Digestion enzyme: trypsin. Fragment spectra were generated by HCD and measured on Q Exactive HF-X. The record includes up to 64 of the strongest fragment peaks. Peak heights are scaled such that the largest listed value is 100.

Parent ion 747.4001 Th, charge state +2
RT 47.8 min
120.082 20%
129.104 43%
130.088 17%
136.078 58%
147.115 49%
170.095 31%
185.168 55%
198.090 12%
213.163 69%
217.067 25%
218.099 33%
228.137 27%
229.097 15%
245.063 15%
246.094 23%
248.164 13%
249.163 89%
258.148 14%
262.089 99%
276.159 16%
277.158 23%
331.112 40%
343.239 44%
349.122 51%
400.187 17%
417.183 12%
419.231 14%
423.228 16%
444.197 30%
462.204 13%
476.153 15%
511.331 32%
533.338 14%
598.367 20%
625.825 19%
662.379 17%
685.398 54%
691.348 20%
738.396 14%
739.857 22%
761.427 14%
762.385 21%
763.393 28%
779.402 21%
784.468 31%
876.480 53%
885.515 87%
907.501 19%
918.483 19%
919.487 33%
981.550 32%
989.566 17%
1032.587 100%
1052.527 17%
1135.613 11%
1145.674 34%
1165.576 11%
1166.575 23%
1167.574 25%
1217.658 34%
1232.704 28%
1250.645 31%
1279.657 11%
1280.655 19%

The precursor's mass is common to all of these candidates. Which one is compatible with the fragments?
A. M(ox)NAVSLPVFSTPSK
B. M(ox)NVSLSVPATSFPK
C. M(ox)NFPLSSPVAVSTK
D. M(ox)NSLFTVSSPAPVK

Option D, M(ox)NSLFTVSSPAPVK. The b and y ions that match come to 3 for A, 3 for B, 4 for C and 13 for D.

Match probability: 99%
Peak annotations: 120.082 is immonium F | 129.104 is y1-H2O | 130.088 is y1-NH3 | 147.115 is y1 | 198.090 is b2-CH4SO | 245.063 is b2-NH3 | 262.089 is b2 | 331.112 is b3-H2O | 343.239 is y3 | 349.122 is b3 | 444.197 is b4-H2O | 462.204 is b4 | 511.331 is y5 | 598.367 is y6 | 685.398 is y7 | 738.396 is precursor-H2O++ | 784.468 is y8 | 885.515 is y9 | 1032.587 is y10 | 1145.674 is y11 | 1232.704 is y12
Looks chimeric with: NMDDLKNELFEK, charge 2, m/z 748.37; its peaks: 246.094 is b2 | 276.159 is y2 | 423.228 is y3 | 476.153 is b4 | 779.402 is y6 | 907.501 is y7 | 1135.613 is y9 | 1250.645 is y10